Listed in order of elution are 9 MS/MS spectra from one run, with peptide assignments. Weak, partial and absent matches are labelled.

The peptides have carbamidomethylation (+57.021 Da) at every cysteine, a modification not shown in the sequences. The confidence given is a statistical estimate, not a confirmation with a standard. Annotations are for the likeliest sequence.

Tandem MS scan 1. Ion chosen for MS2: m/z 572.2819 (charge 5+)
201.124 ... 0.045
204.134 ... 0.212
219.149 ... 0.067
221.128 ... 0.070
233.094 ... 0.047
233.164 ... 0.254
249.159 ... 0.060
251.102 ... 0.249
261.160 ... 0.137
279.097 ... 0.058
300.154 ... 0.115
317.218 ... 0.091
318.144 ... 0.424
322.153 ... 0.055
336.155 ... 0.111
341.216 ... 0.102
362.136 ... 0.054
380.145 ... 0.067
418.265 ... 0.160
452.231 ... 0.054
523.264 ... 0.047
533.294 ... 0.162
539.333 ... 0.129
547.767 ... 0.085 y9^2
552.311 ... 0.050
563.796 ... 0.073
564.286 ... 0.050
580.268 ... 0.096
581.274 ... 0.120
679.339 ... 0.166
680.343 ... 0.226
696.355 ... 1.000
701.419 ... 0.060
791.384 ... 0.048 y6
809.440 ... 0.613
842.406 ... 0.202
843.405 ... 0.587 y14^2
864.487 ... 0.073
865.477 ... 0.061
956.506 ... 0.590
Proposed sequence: KVIMSAPSKDDTPM(+15.99)FVFGVNHETYK - 50%; KVIM(+15.99)SAPSKDDTPMFVFGVNHETYK - 5%
The peaks do not settle the modification site.
Likely interfering peptide: STFLYDTLGK [z=2] - 204.134 -> y2, 317.218 -> y3, 336.155 -> b3, 418.265 -> y4, 533.294 -> y5, 696.355 -> y6, 809.440 -> y7, 956.506 -> y8

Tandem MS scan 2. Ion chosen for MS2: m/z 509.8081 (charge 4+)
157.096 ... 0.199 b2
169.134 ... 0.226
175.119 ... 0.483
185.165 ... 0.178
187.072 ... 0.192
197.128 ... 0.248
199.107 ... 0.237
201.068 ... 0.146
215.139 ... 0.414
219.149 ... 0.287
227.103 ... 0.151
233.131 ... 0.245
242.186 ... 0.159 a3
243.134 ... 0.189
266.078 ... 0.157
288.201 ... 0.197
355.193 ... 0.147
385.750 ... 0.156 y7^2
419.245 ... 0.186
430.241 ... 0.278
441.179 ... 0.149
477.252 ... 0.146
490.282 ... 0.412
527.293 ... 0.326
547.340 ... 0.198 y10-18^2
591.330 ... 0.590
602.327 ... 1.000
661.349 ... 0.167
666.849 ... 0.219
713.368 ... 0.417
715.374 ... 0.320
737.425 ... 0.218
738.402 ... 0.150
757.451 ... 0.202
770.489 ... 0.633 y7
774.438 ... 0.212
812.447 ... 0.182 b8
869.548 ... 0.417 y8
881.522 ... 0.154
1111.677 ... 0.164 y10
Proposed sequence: GVIKVGEEIEIVGIRPTVK - 90%
Precursor mass error: -0.4 ppm | Share of listed intensity explained: 20% | Source protein: Elongation factor Tu (tuf1, Q1LI13) | Position in protein: 237-255 | Order not shown by the fragments: G1-V2, I3-E8, E10-I11, G13-K19

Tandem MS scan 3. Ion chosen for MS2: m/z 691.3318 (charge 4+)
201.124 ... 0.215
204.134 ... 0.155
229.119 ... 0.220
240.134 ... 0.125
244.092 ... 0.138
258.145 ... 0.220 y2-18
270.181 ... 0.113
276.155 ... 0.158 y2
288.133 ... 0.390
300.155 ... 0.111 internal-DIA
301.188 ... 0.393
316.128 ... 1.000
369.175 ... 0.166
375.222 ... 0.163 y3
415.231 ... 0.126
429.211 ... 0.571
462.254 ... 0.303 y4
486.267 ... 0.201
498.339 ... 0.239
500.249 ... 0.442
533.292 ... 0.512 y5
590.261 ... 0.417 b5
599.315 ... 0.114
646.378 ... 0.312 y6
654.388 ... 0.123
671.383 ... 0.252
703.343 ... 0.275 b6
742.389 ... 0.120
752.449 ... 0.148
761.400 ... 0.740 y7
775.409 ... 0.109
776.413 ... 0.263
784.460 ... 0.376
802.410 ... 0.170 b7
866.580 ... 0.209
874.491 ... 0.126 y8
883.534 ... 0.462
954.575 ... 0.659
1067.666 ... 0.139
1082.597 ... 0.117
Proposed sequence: M(+15.99)KDQAIVCNIGHFDNEIDIASVEK - 90%
Precursor mass error: -2.5 ppm | Share of listed intensity explained: 32% | Source protein: Adenosylhomocysteinase (ahcY, Q1LS20) | Position in protein: 330-353 | Order not shown by the fragments: M1-A5, C8-E16, E23-K24

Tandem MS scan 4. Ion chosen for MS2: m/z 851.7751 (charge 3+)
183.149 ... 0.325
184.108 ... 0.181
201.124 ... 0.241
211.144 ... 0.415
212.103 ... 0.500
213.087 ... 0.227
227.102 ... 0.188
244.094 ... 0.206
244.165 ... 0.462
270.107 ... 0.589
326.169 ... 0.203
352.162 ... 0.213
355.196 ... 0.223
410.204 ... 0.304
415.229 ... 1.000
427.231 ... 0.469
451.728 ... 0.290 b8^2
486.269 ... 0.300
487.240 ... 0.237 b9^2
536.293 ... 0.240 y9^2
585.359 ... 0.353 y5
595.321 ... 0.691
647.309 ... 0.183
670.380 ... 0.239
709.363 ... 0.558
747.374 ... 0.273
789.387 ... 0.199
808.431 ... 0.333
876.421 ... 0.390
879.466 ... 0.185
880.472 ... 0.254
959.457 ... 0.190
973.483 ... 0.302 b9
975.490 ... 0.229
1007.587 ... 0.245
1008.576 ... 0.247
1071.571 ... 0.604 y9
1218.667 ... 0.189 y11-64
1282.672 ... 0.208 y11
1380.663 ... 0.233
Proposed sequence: MADKPLVM(+15.99)ALANPNPEIM(+15.99)PELVK - 50%; M(+15.99)ADKPLVMALANPNPEIM(+15.99)PELVK - 5%
The peaks do not settle the modification site.

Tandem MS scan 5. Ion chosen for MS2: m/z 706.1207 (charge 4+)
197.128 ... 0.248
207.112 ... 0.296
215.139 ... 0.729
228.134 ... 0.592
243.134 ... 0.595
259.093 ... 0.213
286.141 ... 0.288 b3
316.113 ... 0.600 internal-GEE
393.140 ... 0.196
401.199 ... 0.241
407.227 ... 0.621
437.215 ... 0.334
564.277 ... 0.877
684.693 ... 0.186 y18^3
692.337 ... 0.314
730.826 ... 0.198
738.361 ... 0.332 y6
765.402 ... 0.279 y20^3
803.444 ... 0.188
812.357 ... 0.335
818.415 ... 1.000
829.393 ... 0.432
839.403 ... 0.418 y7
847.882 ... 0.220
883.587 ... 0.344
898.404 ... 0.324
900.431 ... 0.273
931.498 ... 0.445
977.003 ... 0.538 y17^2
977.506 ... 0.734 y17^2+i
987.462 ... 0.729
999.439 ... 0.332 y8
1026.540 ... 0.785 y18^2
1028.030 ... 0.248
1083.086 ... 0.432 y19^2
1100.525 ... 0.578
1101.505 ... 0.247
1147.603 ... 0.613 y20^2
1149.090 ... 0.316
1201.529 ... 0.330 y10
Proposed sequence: VGEEIEIVGIRPTVKTTCTGVEMFR - 90%
Precursor mass error: +0.8 ppm | Share of listed intensity explained: 35% | Source protein: Elongation factor Tu (tuf1, Q1LI13) | Position in protein: 241-265 | Order not shown by the fragments: V1-E3, E4-I5, G9-K15, G20-R25
Likely interfering peptide: VEHAPNLGIVTAYNDMLSAHQPYER [z=4] - 437.215 -> b4, 564.277 -> y4, 692.337 -> y5, 818.415 -> b8, 829.393 -> y6, 900.431 -> y7, 931.498 -> b9, 987.462 -> y8

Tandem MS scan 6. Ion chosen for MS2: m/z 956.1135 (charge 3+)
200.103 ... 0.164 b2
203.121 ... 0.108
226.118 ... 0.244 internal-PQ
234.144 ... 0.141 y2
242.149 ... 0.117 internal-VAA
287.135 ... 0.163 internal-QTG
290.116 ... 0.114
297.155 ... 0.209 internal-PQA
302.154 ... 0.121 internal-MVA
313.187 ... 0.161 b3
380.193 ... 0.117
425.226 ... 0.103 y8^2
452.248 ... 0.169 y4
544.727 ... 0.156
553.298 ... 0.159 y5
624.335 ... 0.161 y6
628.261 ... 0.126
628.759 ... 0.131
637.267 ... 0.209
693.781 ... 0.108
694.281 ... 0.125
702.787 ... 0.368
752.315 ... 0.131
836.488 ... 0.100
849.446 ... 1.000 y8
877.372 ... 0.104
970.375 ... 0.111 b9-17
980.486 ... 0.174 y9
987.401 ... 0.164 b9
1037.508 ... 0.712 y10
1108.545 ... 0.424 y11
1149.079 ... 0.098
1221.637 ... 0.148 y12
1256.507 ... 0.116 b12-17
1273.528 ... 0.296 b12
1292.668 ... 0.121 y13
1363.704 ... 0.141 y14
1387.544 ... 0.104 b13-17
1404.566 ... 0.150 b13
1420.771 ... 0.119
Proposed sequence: QAIDDDSNQTGQMVAALAGMPQATFASK - 99%
Precursor mass error: -3.0 ppm | Share of listed intensity explained: 72% | Source protein: Electron transfer flavoprotein subunit beta (etfB, Q1LQF3) | Position in protein: 136-163 | Order not shown by the fragments: Q1-A2, D4-Q9, T10-Q12, P21-Q22, F25-A26, S27-K28

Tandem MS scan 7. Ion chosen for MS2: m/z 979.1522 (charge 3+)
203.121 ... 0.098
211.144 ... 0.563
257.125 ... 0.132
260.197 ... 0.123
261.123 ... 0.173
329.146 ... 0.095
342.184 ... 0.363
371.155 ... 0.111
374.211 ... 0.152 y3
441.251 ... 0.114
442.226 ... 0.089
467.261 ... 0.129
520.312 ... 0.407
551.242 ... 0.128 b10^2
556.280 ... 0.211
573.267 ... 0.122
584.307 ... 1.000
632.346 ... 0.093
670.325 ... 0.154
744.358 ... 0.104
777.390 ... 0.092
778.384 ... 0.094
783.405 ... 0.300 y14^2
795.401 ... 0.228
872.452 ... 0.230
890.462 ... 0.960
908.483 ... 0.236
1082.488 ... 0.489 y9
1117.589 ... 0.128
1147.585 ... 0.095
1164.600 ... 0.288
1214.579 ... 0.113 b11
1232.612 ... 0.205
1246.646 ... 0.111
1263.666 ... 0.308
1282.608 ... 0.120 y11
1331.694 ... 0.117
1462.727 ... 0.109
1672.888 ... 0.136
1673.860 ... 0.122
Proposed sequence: QRAEDSLGDELVGAVITVPAYFDDAQR - 60%

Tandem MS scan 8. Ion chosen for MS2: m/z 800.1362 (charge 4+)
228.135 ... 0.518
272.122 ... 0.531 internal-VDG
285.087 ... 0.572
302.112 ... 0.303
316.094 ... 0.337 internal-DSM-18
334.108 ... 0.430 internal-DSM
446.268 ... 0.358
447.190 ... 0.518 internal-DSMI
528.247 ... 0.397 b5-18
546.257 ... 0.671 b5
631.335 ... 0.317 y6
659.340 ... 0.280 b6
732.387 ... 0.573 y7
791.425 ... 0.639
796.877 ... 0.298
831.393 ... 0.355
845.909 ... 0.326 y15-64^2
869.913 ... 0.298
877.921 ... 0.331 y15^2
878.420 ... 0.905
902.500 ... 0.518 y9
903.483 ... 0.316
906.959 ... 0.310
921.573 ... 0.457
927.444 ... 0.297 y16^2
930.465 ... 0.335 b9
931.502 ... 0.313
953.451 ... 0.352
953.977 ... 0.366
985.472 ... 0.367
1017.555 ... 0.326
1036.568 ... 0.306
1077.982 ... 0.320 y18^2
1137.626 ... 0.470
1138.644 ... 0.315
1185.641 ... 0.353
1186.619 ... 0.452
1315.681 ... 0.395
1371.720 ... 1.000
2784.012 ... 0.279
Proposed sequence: LVDSMIVDGLWDVYNQYHM(+15.99)GITAENVAK - 90%
Precursor mass error: -1.6 ppm | Share of listed intensity explained: 37% | Source protein: Acetyl-CoA acetyltransferase (Acetoacetyl-CoA thiolase) (phaA, Q1LNN6) | Position in protein: 139-166 | Order not shown by the fragments: L1-M5, V7-G9, W11-D12, Y14-M19, G20-I21, A23-K28

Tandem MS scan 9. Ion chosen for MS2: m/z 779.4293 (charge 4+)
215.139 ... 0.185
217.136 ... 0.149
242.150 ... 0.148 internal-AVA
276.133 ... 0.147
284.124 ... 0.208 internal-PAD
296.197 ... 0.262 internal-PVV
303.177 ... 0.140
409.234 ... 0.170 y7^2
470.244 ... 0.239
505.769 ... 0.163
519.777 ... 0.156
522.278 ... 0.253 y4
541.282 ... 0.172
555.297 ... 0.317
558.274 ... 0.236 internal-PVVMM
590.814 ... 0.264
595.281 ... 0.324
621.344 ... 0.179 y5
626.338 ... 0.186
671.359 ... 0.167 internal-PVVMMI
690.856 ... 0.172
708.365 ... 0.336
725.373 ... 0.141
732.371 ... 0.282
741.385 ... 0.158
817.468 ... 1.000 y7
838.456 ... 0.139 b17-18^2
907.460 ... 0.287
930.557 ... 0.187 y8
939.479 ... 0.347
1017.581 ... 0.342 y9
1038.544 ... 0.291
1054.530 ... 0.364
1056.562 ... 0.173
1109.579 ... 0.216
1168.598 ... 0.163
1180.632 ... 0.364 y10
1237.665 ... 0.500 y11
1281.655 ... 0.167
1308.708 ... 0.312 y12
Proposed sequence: IVPADKLVDEAVAAAETIAGYSLPVVMMIK - 90%
Precursor mass error: +4.0 ppm | Share of listed intensity explained: 45% | Source protein: enoyl-CoA hydratase (paaF, Q1LIJ2) | Position in protein: 180-209 | Order not shown by the fragments: I1-I18, P24-V25, M27-K30
Likely interfering peptide: AGFQAIHLSEINFQALYEQR [z=3] - 276.133 -> b3, 303.177 -> y2, 595.281 -> y4, 708.365 -> y5, 725.373 -> b7, 907.460 -> y7, 1054.530 -> b10, 1281.655 -> b12

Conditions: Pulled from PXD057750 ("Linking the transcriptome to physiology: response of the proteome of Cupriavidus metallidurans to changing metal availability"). The sample under study is from Cupriavidus metallidurans CH34. enzyme=trypsin. Mass spectrometer: Orbitrap Exploris 480. Fragmentation method: HCD.